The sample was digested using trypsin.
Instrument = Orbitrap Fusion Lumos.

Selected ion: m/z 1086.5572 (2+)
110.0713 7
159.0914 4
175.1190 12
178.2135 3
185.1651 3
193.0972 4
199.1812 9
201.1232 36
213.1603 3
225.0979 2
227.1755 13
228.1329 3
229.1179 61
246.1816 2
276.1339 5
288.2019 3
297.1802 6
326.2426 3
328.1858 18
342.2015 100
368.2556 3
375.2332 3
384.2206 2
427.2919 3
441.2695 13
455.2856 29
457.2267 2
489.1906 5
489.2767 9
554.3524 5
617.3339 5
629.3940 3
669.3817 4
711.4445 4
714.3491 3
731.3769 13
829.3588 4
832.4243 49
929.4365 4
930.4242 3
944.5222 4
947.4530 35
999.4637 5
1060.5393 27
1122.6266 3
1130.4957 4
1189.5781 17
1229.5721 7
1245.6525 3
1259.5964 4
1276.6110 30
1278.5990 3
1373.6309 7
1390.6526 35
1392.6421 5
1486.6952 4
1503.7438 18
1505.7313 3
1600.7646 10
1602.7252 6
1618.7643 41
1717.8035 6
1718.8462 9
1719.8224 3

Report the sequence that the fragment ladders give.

Charge 2+ and m/z 1086.5572 put the neutral mass of the precursor at 2171.100 Da.

Start at 19.018 (water plus a proton) and follow the y series from the C-terminus:
y1 175.1190: +156.1012 = R
y2 288.2019: +113.0829 = L/I
y3 375.2332: +87.0313 = S
y4 489.2767: +114.0435 = N
y5 617.3339: +128.0572 = Q
y6 731.3769: +114.0430 = N
y7 832.4243: +101.0474 = T
y8 947.4530: +115.0287 = D
y9 1060.5393: +113.0863 = L/I
y10 1189.5781: +129.0388 = E
y11 1276.6110: +87.0329 = S
y12 1390.6526: +114.0416 = N
y13 1503.7438: +113.0912 = L/I
y14 1618.7643: +115.0205 = D
MH+ exceeds the last y ion by 553.34, corresponding to unidentified residues

Start at 1.007 (a proton) and follow the b series from the N-terminus:
b2 229.1179: +228.1106 = a gap, perhaps D + L/I, or E + V, or M + P
b3 342.2015: +113.0836 = L/I
b4 455.2856: +113.0841 = L/I
b5 554.3524: +99.0668 = V
b6 669.3817: +115.0293 = D

What the steps support is (228.1106 Da)LLVDLNSELDTNQNSLR; they leave the rest open. Leu and Ile weigh the same, so both are written L.

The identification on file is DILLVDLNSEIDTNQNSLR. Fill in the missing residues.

228.1106 = DI (calculated 228.111)
Its calculated mass is 2171.107 Da, and the precursor gives 2171.100.

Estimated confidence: very high, 99%
Matched peaks: 342.2015 b3, 229.1179 b2, 832.4243 y7, 1618.7643 y14, 201.1232 a2, 1390.6526 y12, 947.4530 y8, 1276.6110 y11, 455.2856 b4, 1060.5393 y9, 1503.7438 y13, 328.1858 internal LVD, 1189.5781 y10, 441.2695 internal LLVD, 731.3769 y6, 227.1755 internal IL, 175.1190 y1, 1600.7646 y14-H2O, 199.1812 internal IL-CO, 489.2767 y4, 1373.6309 y12-NH3, 554.3524 b5, 617.3339 y5, 929.4365 y8-H2O, 669.3817 b6, 185.1651 internal LV-CO, 375.2332 y3, 288.2019 y2, 213.1603 internal LV, 714.3491 y6-NH3, 427.2919 a4, 228.1329 internal LN, 930.4242 y8-NH3, 326.2426 internal LLV